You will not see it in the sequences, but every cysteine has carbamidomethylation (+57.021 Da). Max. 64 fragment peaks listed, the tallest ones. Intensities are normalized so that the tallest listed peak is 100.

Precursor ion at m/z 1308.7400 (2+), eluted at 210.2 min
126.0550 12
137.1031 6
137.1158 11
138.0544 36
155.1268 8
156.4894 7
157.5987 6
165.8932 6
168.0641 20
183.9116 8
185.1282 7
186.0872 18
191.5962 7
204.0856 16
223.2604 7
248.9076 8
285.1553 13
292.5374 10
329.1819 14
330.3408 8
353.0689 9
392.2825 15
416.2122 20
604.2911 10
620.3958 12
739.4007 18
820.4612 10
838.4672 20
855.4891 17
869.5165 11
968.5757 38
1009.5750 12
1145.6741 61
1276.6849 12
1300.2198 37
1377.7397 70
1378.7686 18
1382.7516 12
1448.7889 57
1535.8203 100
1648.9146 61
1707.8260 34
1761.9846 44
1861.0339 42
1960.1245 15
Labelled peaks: 1276.6849 y11; 1377.7397 y12; 1448.7889 y13; 1535.8203 y14; 1648.9146 y15; 1761.9846 y16; 1861.0339 y17; 1960.1245 y18; 329.1819 b3; 416.2122 b4; 855.4891 b8; 968.5757 b9; 739.4007 b7-NH3; 838.4672 b8-NH3; 1300.2198 precursor-NH3²⁺
Match: LNTSIQVVLLSATM[Oxidation]PTDVLEVTKK (prob. 90%)
Elemental formula: C115H202N28O38S
Monoisotopic mass: 2615.4456 Da
Explained intensity: 58%
From protein: Eukaryotic initiation factor 4A-II (EIF4A2, Q14240)
Protein positions: 204-227
Species: Homo sapiens
Measured neutral mass: 2615.465 Da
Order taken from the database: L1-T3, I5-Q6, M14-K24

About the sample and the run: The sample analysed here came from Homo sapiens. Recorded for this sample: material: cultured cells; health: ovarian cancer; strain: KOC-7C; method: spike-in SILAC, Q Exactive. Cleavage enzyme: trypsin. Fragmentation was carried out by HCD.